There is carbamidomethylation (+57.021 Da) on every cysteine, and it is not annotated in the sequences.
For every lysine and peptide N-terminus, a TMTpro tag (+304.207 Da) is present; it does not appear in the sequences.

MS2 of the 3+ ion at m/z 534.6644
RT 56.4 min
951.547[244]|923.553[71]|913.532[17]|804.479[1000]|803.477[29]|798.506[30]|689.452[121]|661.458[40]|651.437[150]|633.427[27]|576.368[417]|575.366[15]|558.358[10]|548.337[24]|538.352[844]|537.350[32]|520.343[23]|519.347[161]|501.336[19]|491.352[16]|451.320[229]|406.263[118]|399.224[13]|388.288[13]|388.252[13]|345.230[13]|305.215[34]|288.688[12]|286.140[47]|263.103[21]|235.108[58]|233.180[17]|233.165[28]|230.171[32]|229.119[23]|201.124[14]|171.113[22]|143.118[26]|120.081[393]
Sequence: TIGIDFLSK - 99%
Explained intensity: 95% | Bonds covered: 8 of 8 | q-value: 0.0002 | Specificity: one end was not made by the enzyme
Assigned peaks: imm F = 120.081, IG-CO internal = 143.118, IG internal = 171.113, LS internal = 201.124, ID internal = 229.119, DF-CO internal = 235.108, DF internal = 263.103, GID internal = 286.140, tag ion = 305.215, IGID internal = 399.224, b_1+ = 406.263, y_1+ = 451.320, a_2+ = 491.352, b_2-H2O+ = 501.336, b_2+ = 519.347, y_2-H2O+ = 520.343, y_2+ = 538.352, b_3-H2O+ = 558.358, b_3+ = 576.368, y_3-H2O+ = 633.427, y_3+ = 651.437, a_4+ = 661.458, b_4+ = 689.452, y_4+ = 798.506, b_5+ = 804.479, y_5+ = 913.532, a_6+ = 923.553, b_6+ = 951.547

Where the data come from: Species of origin: Mus musculus. Sample conditions: multiplex: pooled TMTpro-16plex channels of mixed experimental conditions. Cleavage enzyme: trypsin. The fragmentation method was HCD, and the measurements were made on Orbitrap Eclipse.